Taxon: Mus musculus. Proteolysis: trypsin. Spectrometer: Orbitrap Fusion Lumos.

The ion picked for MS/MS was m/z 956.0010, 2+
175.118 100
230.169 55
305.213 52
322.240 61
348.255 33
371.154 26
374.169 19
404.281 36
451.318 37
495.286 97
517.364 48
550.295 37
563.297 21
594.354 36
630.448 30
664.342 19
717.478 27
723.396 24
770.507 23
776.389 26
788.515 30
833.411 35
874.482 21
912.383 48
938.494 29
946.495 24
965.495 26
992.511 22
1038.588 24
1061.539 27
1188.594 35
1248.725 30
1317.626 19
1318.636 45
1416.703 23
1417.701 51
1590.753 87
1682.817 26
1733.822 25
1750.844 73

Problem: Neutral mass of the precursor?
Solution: From (m/z − 1.00728) × 2 we get 1909.987 Da.

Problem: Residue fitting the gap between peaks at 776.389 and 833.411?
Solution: Taking the difference yields 57.022, in agreement with glycine (G), residue mass 57.021.

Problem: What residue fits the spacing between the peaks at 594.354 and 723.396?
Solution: The step is 129.042; glutamate (E) has residue mass 129.043 and matches it.

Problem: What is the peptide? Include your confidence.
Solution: (tmtpro)-W(kyn)VEQNLGPEFVER (0.90)

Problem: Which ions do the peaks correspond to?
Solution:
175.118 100 y1
230.169 55 ?
305.213 52 intact tag
322.240 61 ?
348.255 33 ?
371.154 26 ?
374.169 19 int(PEF)
404.281 36 ?
451.318 37 ?
495.286 97 b1
517.364 48 ?
550.295 37 y4
563.297 21 ?
594.354 36 b2
630.448 30 ?
664.342 19 ?
717.478 27 ?
723.396 24 b3
770.507 23 ?
776.389 26 y6
788.515 30 ?
833.411 35 y7
874.482 21 ?
912.383 48 ?
938.494 29 ?
946.495 24 y8
965.495 26 b5
992.511 22 ?
1038.588 24 ?
1061.539 27 ?
1188.594 35 y10
1248.725 30 ?
1317.626 19 y11
1318.636 45 ?
1416.703 23 y12
1417.701 51 ?
1590.753 87 ?
1682.817 26 ?
1733.822 25 ?
1750.844 73 ?